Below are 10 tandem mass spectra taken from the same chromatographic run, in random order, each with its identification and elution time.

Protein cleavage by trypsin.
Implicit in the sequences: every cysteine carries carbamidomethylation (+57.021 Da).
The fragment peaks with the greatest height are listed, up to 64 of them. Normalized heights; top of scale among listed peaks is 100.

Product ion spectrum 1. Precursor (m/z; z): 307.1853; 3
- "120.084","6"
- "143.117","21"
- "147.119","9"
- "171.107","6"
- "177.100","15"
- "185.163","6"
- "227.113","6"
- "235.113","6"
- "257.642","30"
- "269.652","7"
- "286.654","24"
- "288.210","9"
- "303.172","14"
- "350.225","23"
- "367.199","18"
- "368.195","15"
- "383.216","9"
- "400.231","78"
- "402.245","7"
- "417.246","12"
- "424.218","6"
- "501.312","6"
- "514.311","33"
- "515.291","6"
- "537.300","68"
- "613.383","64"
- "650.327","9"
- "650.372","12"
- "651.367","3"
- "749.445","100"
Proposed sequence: GIVLHPQR 0.99
Matched peaks:
143.117 → a2
171.107 → b2
303.172 → y2
383.216 → y3-NH3
400.231 → y3
537.300 → y4
650.372 → y5
651.367 → y5+i
749.445 → y6
Recorded at 16.0 min

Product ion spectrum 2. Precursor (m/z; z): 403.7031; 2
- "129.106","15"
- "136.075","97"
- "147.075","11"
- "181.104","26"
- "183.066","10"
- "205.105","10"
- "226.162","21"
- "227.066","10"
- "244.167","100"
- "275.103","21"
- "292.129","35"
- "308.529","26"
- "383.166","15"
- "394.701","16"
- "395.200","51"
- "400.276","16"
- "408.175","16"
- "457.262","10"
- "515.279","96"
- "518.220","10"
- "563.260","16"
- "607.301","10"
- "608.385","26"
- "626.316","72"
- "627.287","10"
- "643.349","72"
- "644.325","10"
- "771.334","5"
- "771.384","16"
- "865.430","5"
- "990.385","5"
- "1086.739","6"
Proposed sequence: YQDGVPK 0.98
Matched peaks:
129.106 → y1-H2O
136.075 → imm. Y
244.167 → y2
275.103 → b2-NH3
292.129 → b2
394.701 → p-H2O^2
395.200 → p-NH3^2
515.279 → y5
563.260 → b5
626.316 → y6-NH3
643.349 → y6
Recorded at 14.5 min

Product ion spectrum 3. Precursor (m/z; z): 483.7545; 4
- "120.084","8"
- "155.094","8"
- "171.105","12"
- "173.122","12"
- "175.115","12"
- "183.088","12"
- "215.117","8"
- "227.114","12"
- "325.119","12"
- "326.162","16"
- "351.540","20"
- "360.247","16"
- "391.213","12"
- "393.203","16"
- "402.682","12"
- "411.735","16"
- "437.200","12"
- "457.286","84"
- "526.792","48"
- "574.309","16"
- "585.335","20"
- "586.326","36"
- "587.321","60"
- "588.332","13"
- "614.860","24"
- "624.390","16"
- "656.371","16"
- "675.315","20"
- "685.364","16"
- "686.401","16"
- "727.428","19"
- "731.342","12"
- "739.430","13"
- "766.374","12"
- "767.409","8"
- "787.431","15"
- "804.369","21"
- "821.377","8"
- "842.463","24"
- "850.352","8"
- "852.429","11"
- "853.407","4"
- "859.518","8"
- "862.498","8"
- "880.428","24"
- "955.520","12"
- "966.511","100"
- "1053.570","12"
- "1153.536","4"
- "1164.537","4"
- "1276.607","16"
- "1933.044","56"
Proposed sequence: NPFAHLAEPLDAAQPGKR 0.99
Matched peaks:
175.115 → y1
351.540 → y10^3
360.247 → y3
457.286 → y4
526.792 → y10^2
574.309 → y16^3
585.335 → y5
656.371 → y6
727.428 → y7
787.431 → y15^2
842.463 → y8
852.429 → y16-NH3^2
880.428 → b8
955.520 → y9
966.511 → p^2
1276.607 → b12
Recorded at 35.9 min

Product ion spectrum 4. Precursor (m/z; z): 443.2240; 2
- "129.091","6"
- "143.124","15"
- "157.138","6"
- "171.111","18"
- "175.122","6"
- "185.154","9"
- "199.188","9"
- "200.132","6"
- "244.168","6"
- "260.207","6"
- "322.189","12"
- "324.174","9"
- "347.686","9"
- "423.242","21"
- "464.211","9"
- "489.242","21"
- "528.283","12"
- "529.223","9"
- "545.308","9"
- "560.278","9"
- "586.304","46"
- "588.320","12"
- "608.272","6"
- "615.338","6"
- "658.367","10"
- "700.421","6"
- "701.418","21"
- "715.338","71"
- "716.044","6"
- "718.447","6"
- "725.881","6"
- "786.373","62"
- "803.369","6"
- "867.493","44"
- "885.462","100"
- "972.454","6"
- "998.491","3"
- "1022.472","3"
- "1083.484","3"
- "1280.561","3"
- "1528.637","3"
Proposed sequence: VAEYTFR 0.99
Matched peaks:
143.124 → a2
171.111 → b2
175.122 → y1
322.189 → y2
423.242 → y3
586.304 → y4
715.338 → y5
786.373 → y6
885.462 → p
Recorded at 25.7 min

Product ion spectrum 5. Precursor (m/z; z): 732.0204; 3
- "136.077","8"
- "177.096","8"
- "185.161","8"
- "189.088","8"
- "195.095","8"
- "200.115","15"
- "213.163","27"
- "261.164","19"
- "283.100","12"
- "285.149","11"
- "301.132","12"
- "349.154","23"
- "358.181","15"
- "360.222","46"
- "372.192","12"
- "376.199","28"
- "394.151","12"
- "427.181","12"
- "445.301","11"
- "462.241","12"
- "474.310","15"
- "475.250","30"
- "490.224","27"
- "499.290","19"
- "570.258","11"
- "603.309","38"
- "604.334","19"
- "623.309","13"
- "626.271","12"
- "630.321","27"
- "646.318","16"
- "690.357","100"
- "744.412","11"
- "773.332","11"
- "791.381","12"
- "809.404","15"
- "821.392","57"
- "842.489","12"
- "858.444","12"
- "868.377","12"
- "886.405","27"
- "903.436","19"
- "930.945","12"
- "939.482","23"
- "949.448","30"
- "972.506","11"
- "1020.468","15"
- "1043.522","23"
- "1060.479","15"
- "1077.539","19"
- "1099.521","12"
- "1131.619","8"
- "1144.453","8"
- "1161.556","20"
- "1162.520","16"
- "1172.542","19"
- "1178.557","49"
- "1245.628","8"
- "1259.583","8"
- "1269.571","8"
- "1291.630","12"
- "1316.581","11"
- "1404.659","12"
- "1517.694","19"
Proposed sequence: GGDFLEGNIITGAQMSQVNSR 0.99
Matched peaks:
358.181 → y3-H2O
376.199 → y3
475.250 → y4
490.224 → b5
603.309 → y5
646.318 → y12^2
690.357 → y6
773.332 → b8-NH3
821.392 → y7
886.405 → b9-NH3
903.436 → b9
949.448 → y8
1020.468 → y9
1060.479 → y10-NH3
1077.539 → y10
1099.521 → b11-H2O
1161.556 → y11-NH3
1178.557 → y11
1245.628 → b13
1291.630 → y12
Recorded at 52.9 min

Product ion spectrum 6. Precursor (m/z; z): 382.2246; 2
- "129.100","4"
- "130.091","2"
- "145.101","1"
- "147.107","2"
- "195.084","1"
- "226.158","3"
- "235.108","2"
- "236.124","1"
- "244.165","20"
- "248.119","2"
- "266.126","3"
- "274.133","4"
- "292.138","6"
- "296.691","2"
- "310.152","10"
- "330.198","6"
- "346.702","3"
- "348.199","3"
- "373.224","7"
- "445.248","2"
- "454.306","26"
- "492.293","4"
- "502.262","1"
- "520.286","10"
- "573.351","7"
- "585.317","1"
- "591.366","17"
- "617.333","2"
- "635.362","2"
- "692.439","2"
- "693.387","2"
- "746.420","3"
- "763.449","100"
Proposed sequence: ATHPLPK 0.99
Matched peaks:
129.100 → y1-H2O
130.091 → y1-NH3
145.101 → a2
147.107 → y1
226.158 → y2-H2O
244.165 → y2
292.138 → b3-H2O
310.152 → b3
346.702 → y6^2
348.199 → int(HPL)
373.224 → p-H2O^2
445.248 → int(HPLP)
454.306 → y4
492.293 → a5
502.262 → b5-H2O
520.286 → b5
591.366 → y5
617.333 → b6
763.449 → p
Recorded at 10.2 min

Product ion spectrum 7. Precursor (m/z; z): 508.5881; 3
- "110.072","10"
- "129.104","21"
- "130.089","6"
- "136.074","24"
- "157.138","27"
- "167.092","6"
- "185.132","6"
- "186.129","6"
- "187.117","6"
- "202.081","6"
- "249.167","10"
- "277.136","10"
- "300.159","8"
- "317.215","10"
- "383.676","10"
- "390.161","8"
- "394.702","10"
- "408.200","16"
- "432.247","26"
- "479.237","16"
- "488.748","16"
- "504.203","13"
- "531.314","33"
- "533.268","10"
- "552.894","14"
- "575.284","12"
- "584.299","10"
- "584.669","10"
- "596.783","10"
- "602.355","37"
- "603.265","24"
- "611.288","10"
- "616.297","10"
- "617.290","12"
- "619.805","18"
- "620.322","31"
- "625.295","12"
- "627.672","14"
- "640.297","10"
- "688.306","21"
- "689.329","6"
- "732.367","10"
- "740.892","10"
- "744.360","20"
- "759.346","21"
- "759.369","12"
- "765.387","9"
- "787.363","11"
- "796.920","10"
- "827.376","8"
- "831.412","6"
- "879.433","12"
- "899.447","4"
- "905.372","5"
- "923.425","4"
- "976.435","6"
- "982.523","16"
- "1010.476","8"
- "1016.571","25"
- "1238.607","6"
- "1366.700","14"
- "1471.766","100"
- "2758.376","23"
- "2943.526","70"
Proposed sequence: KLENCNYAVDLGK 0.99
Matched peaks:
129.104 → y1-H2O
130.089 → y1-NH3
136.074 → imm. Y
317.215 → y3
432.247 → y4
531.314 → y5
602.355 → y6
689.329 → b12^2
759.346 → b6
879.433 → y8
905.372 → b7-NH3
976.435 → b8-NH3
Recorded at 27.5 min

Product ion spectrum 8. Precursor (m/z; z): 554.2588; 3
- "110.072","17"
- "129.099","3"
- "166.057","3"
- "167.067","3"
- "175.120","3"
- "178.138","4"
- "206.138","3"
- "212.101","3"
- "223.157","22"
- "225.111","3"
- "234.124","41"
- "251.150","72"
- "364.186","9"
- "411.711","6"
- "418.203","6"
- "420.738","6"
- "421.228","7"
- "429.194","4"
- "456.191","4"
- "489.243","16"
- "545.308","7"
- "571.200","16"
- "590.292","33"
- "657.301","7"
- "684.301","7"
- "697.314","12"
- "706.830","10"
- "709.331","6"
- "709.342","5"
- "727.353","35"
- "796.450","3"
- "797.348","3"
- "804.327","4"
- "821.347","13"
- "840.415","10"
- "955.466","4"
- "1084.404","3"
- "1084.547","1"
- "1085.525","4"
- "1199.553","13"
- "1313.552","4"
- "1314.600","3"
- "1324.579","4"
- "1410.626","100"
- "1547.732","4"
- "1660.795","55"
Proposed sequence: LHPNDEDIHTANER 0.99
Matched peaks:
110.072 → imm. H
175.120 → y1
212.101 → int(PN)
223.157 → a2
251.150 → b2
364.186 → y6^2
411.711 → y7-H2O^2
418.203 → y3
420.738 → y7^2
489.243 → y4
571.200 → int(PNDED)
590.292 → y5
657.301 → y11^2
697.314 → y12-NH3^2
709.342 → y6-H2O
727.353 → y6
804.327 → b7-NH3
821.347 → b7
840.415 → y7
955.466 → y8
1084.547 → y9
1199.553 → y10
1313.552 → y11
1410.626 → y12
1547.732 → y13
1660.795 → p
Recorded at 15.3 min

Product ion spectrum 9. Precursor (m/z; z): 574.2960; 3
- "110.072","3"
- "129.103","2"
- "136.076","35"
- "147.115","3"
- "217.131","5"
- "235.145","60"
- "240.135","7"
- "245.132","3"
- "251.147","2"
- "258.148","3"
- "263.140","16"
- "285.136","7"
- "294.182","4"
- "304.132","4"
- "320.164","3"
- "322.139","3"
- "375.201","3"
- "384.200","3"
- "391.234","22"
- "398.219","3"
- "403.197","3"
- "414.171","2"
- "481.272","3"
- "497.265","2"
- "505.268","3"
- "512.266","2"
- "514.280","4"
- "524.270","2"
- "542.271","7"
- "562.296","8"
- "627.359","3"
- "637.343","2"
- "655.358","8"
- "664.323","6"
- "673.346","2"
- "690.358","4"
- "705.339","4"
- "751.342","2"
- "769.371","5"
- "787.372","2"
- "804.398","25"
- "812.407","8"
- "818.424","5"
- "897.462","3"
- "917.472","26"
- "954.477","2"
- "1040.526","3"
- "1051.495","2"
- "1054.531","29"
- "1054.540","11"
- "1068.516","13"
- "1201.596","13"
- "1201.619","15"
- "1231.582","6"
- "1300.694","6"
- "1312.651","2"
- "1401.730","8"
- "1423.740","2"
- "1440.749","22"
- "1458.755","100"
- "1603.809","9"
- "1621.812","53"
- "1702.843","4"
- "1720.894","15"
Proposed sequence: VYGTVFHINQGNPFK 0.99
Matched peaks:
110.072 → imm. H
129.103 → y1-H2O
136.076 → imm. Y
147.115 → y1
235.145 → a2
240.135 → int(GTV-H2O)
245.132 → b2-H2O
251.147 → int(HI)
258.148 → int(GTV)
263.140 → b2
285.136 → int(FH)
294.182 → y2
304.132 → int(YGT-H2O)
320.164 → b3
322.139 → int(YGT)
384.200 → int(VFH)
391.234 → y3
398.219 → int(FHI)
403.197 → b4-H2O
414.171 → int(NQGN)
505.268 → y4
512.266 → int(FHIN)
562.296 → y5
673.346 → y6-NH3
690.358 → y6
705.339 → b13-H2O^2
787.372 → y7-NH3
804.398 → b7
917.472 → b8
1054.540 → y9
1201.619 → y10
1300.694 → y11
1312.651 → b12-H2O
1401.730 → y12
1440.749 → y13-H2O
1458.755 → y13
1603.809 → y14-H2O
1621.812 → y14
1720.894 → p
Recorded at 42.6 min

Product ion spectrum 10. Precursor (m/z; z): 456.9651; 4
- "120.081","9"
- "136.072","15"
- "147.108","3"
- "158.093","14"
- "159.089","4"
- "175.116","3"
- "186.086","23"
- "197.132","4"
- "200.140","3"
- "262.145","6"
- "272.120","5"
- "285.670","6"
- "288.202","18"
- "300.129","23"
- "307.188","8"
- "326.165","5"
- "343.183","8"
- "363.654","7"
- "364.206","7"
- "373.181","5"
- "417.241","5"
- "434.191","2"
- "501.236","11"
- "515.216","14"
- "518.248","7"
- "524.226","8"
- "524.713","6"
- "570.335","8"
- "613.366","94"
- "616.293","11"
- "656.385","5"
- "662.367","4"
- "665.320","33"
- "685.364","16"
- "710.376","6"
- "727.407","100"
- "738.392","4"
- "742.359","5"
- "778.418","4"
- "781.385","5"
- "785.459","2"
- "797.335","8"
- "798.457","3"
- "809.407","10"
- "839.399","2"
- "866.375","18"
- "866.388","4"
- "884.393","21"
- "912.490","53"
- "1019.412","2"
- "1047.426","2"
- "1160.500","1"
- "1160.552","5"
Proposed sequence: RCHGSQASYLFQQDK 0.99
Matched peaks:
120.081 → imm. F
136.072 → imm. Y
147.108 → y1
262.145 → y2
363.654 → b6^2
373.181 → y3-NH3
434.191 → b8-NH3^2
501.236 → y4-NH3
515.216 → b9-H2O^2
518.248 → y4
524.226 → b9^2
665.320 → y5
778.418 → y6
797.335 → b7
866.375 → b8-H2O
884.393 → b8
1047.426 → b9
1160.552 → b10
Recorded at 20.1 min